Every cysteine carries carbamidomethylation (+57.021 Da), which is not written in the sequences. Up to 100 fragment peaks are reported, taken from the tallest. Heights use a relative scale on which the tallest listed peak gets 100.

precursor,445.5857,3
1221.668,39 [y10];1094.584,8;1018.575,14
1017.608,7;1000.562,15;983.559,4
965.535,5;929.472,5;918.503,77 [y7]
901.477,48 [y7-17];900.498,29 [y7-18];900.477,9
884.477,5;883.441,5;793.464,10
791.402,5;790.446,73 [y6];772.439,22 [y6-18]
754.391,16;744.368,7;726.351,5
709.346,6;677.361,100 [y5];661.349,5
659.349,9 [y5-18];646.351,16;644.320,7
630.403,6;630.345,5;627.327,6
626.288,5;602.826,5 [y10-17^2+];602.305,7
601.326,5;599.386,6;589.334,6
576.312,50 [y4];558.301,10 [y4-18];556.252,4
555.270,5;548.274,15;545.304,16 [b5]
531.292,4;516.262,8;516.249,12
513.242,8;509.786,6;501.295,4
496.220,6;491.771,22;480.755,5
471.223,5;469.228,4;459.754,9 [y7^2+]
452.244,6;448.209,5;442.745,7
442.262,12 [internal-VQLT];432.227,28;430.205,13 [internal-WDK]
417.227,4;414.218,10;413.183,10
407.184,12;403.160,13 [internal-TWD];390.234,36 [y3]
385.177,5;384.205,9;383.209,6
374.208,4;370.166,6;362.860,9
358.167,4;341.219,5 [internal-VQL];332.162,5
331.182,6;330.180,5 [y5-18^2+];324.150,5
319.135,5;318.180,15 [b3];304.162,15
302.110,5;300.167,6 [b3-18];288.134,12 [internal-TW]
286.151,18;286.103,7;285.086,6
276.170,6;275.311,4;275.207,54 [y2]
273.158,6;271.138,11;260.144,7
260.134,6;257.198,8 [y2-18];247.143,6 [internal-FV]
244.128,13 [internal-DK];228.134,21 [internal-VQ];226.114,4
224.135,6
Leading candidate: IGFVQLTWDKK [high, 99%]
PTMs: none | Chemical formula: C64H99N15O16 | Backbone bonds with an ion: 8 of 10 | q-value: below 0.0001 | From protein: Outer membrane receptor for ferrienterochelin and colicins (SAMN05444388_108106, A0A1M5RDD6) | Taxon: Flavobacterium johnsoniae | Order not shown by the fragments: G2-F3

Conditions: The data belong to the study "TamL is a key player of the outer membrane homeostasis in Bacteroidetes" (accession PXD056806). Species of origin: Flavobacterium johnsoniae. The sample: medium: CYE medium. Proteolysis: trypsin. These spectra were measured on timsTOF Pro.